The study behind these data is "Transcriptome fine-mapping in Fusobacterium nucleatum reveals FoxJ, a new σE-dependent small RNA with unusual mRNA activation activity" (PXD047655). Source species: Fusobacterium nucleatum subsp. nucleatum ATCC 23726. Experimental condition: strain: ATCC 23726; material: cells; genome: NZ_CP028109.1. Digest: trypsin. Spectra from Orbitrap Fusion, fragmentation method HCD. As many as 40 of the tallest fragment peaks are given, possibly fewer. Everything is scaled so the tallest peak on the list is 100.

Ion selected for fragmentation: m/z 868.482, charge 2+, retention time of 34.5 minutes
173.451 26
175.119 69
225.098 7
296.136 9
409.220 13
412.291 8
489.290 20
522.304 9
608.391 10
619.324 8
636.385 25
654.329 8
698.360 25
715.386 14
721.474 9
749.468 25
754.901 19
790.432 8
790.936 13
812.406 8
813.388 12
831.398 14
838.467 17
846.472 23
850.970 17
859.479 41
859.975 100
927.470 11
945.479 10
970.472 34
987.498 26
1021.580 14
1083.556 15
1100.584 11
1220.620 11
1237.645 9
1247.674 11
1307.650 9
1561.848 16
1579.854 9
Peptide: KVIASHIGTNPETGRR [very high]
Elemental formula: C73H126N26O23 | Matched intensity: 77% | Cleavages seen: 9 of 15 | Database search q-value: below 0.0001 | Organism: Fusobacterium nucleatum | Precursor neutral mass: 1734.949 Da
Annotation: 175.119 y1; 225.098 internal SH; 296.136 internal ASH; 409.220 internal IASH; 412.291 b4; 489.290 y4; 608.391 a6; 619.324 y11(2+); 636.385 b6; 654.329 y12-NH3(2+); 698.360 y13(2+); 715.386 y6; 721.474 a7; 749.468 b7; 754.901 y14(2+); 812.406 y7-NH3; 859.479 precursor-H2O(2+); 859.975 precursor-NH3(2+); 970.472 y9-NH3; 987.498 y9; 1021.580 b10; 1083.556 y10-NH3; 1100.584 y10; 1220.620 y11-NH3; 1237.645 y11; 1247.674 b12; 1307.650 y12-NH3; 1561.848 b15